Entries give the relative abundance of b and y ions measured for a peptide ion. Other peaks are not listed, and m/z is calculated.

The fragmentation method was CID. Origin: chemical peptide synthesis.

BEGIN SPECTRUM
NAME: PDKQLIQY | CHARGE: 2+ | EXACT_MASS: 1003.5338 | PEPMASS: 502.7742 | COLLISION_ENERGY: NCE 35
182.08 17 (y1)
213.09 8 (b2)
235.12 2 (b4^2+)
310.14 35 (y2)
341.18 14 (b3)
348.21 7 (b6^2+)
412.24 76 (b7^2+)
423.22 17 (y3)
454.25 3 (y7^2+)
469.24 15 (b4)
536.31 3 (y4)
582.32 35 (b5)
664.37 6 (y5)
695.41 100 (b6)
792.46 15 (y6)
823.47 21 (b7)
907.49 11 (y7)
END SPECTRUM

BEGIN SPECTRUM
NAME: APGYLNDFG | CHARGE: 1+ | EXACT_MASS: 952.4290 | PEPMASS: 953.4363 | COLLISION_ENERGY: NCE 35
389.18 8 (b4)
452.18 2 (y4)
502.27 26 (b5)
565.26 8 (y5)
616.31 18 (b6)
728.33 6 (y6)
731.34 100 (b7)
785.35 10 (y7)
878.40 65 (b8)
882.40 31 (y8)
END SPECTRUM

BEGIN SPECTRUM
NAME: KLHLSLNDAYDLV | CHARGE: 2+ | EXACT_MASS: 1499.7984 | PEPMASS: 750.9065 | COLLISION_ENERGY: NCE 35
231.17 1 (y2)
379.25 1 (b3)
492.33 5 (b4)
496.78 3 (b9^2+)
578.31 7 (b10^2+)
579.36 3 (b5)
580.30 2 (y5)
635.82 67 (b11^2+)
692.45 100 (b6)
806.49 3 (b7)
921.52 6 (b8)
922.45 3 (y8)
992.55 7 (b9)
1009.48 3 (y9)
1122.57 2 (y10)
1155.62 9 (b10)
1259.63 2 (y11)
1270.64 7 (b11)
END SPECTRUM

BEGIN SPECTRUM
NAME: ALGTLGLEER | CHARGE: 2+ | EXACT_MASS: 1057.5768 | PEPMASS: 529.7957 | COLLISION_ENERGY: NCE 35
175.12 3 (y1)
185.13 13 (b2)
242.15 3 (b3)
304.16 10 (y2)
343.20 16 (b4)
358.70 2 (y6^2+)
433.20 17 (y3)
456.28 27 (b5)
494.28 6 (y9^2+)
513.30 4 (b6)
546.29 12 (y4)
603.31 100 (y5)
626.39 6 (b7)
716.39 37 (y6)
755.43 4 (b8)
817.44 8 (y7)
874.46 68 (y8)
884.47 2 (b9)
END SPECTRUM

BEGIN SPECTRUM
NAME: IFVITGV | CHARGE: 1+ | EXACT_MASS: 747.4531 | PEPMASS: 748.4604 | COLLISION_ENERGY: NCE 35
261.16 31 (b2)
276.16 7 (y3)
360.23 75 (b3)
389.24 33 (y4)
473.31 69 (b4)
488.31 16 (y5)
574.36 97 (b5)
631.38 100 (b6)
635.38 5 (y6)
END SPECTRUM

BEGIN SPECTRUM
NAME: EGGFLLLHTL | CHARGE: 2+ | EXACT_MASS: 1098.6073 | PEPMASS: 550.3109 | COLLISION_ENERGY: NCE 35
187.07 1 (b2)
233.15 7 (y2)
244.09 2 (b3)
370.21 48 (y3)
391.16 5 (b4)
428.77 2 (y7^2+)
434.24 1 (b8^2+)
457.28 3 (y8^2+)
483.29 100 (y4)
484.76 25 (b9^2+)
485.79 80 (y9^2+)
504.25 10 (b5)
596.38 92 (y5)
617.33 13 (b6)
709.46 36 (y6)
730.41 10 (b7)
856.53 4 (y7)
867.47 7 (b8)
913.55 3 (y8)
968.52 2 (b9)
END SPECTRUM

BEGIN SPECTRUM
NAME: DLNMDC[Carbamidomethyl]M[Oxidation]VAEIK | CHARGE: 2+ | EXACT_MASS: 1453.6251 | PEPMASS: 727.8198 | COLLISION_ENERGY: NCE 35
229.12 6 (b2)
260.20 18 (y2)
343.16 19 (b3)
353.69 1 (y6^2+)
389.24 28 (y3)
460.28 38 (y4)
474.20 10 (b4)
491.22 1 (y8^2+)
556.74 5 (y9^2+)
559.34 13 (y5)
589.23 11 (b5)
613.76 100 (y10^2+)
670.31 13 (y11^2+)
706.38 23 (y6)
749.26 5 (b6)
866.41 23 (y7)
896.29 7 (b7)
981.44 70 (y8)
995.36 24 (b8)
1066.40 28 (b9)
1112.48 36 (y9)
1195.44 42 (b10)
1226.52 16 (y10)
1308.53 37 (b11)
END SPECTRUM